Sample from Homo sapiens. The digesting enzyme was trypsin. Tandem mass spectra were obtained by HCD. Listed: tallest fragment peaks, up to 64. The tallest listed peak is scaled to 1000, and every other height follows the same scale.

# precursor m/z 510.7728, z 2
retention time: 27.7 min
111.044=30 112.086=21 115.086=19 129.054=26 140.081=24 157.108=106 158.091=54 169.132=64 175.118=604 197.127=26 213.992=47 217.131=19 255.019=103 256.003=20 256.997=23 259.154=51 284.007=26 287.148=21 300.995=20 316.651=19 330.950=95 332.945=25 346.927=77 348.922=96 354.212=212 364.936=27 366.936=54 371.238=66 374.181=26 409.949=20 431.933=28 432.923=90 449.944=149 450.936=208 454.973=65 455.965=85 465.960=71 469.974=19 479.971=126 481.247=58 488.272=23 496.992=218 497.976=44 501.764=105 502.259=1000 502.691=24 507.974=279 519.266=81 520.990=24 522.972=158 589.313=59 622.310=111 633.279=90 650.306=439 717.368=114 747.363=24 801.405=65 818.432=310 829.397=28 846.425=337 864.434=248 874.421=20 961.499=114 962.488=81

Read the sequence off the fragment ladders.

The precursor at m/z 510.7728, charge 2+, has a neutral mass of 1019.531 Da.

y ladder as read from the C-terminus, with water plus a proton (19.018) as the base:
y1 175.118: +156.100 = R
y3 371.238: +196.120 = a gap (could be P + V, in either order)
y5 589.313: +218.075 = a gap (could be A + M(+15.99), or M + S, in either order)
y6 717.368: +128.055 = Q
y7 864.434: +147.066 = F
From the end of the y ladder to the whole peptide (MH+): 156.10 = R

b ions read from the N-terminal end; the starting point is a proton (1.007):
b? 519.266: +518.259 = a stretch of undetermined residues
b? 650.306: +131.040 = M
b? 747.363: +97.057 = P
b? 846.425: +99.062 = V
What is left from the last b ion to MH+ less water: 156.10 = R

Between the cleavages of b 519.266 and y 589.313, by the precursor mass: 87.03 = S

Calculated mass 1019.533 Da; matched peptide RFQSMPVR.

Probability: 0.99
Peak identities: 112.086 (imm. R-NH3), 157.108 (y1-H2O), 158.091 (y1-NH3), 169.132 (int. PV-CO), 175.118 (y1), 197.127 (int. PV), 287.148 (b2-NH3), 316.651 (b5-H2O++), 354.212 (y3-NH3), 371.238 (y3), 374.181 (b6++), 501.764 (parent-H2O++), 502.259 (parent-NH3++), 519.266 (b4), 589.313 (y5), 622.310 (a5), 633.279 (b5-NH3), 650.306 (b5), 717.368 (y6), 747.363 (b6), 818.432 (a7), 829.397 (b7-NH3), 846.425 (b7), 864.434 (y7)